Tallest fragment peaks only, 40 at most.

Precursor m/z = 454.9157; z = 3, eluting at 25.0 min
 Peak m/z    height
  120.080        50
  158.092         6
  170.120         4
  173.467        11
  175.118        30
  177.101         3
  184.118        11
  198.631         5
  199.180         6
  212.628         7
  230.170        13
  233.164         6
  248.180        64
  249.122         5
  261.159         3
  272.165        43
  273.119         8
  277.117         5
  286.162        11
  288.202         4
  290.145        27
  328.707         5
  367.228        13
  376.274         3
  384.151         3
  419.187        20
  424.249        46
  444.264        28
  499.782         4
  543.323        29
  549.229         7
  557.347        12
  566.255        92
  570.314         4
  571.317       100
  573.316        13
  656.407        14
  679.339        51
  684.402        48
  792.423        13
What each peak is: 120.080: imm F; 158.092: y1-NH3; 175.118: y1; 184.118: b1++; 212.628: b2++; 230.170: cleaved tag; 233.164: FL-CO internal; 249.122: FE-CO internal; 261.159: FL internal; 273.119: y2-NH3; 277.117: FE internal; 286.162: b3++; 290.145: y2; 367.228: b1; 419.187: y3; 424.249: b2; 543.323: a3; 549.229: y4-NH3; 566.255: y4; 571.317: b3; 656.407: a4; 679.339: y5; 684.402: b4; 792.423: y6
Likeliest peptide: [TMT6plex]-HGFLIFEDR 0.99
Molecular formula: C61[13C]4H96N15[15N]O16; Calculated monoisotopic mass: 1361.7295 Da; Mass error: -3.1 ppm; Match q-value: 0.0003; Protein match: Orotidine 5'-phosphate decarboxylase (CTHT_0006880, G0RYJ1); Residues: 94-102

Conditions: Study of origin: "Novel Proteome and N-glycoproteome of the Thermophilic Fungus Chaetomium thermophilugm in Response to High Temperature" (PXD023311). Sample from Thermochaetoides thermophila. Experimental condition: strain: CGMCC 3.17990; material: mycelium; medium: CCM medium; time: 3 days growth; temperature: 30, 50 and 55 °C mixed in one TMT set; fraction: 6. enzyme=trypsin. Mass spectrometer Q Exactive Plus, fragmentation HCD.